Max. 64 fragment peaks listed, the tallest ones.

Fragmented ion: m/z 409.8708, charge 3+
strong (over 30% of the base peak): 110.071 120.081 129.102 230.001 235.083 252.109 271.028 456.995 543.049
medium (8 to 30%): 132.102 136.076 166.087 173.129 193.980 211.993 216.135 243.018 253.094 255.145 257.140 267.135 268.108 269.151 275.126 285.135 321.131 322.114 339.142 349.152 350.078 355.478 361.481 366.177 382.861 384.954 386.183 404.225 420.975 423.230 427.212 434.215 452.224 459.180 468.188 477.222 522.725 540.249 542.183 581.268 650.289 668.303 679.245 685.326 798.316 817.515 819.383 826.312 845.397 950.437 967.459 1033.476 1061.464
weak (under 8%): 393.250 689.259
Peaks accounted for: y1 = 132.102, b2 = 252.109, b3 = 339.142, b4 = 452.224, b5 = 581.268, b6 = 668.303, b8(2+) = 427.212, b9 = 967.459, b2-NH3 = 235.083, b3-H2O = 321.131, b3-NH3 = 322.114, b4-H2O = 434.215, b6-H2O = 650.289, b9-NH3 = 950.437, immonium H = 110.071
Candidate sequences:
1. NHSIESKGNEI (confident)
Formula: C50H82N16O20
Monoisotopic mass: 1226.5891 Da
Intensity explained: 29%
Cleavages seen: 8 of 10
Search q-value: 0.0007
From protein: Discoidin, CUB and LCCL domain-containing protein 2 (DCBLD2, Q96PD2)
Organism: Homo sapiens

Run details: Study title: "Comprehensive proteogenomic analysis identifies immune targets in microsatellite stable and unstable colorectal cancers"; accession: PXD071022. Origin (species): Homo sapiens. Sample details: material: primary tumor tissue (colon); clinical group: colorectal adenocarcinoma; extract: HLA class I peptides (W6/32 immunoprecipitation). A protease was not used on the sample before the peptides were measured. The instrument in this experiment was Orbitrap Ascend.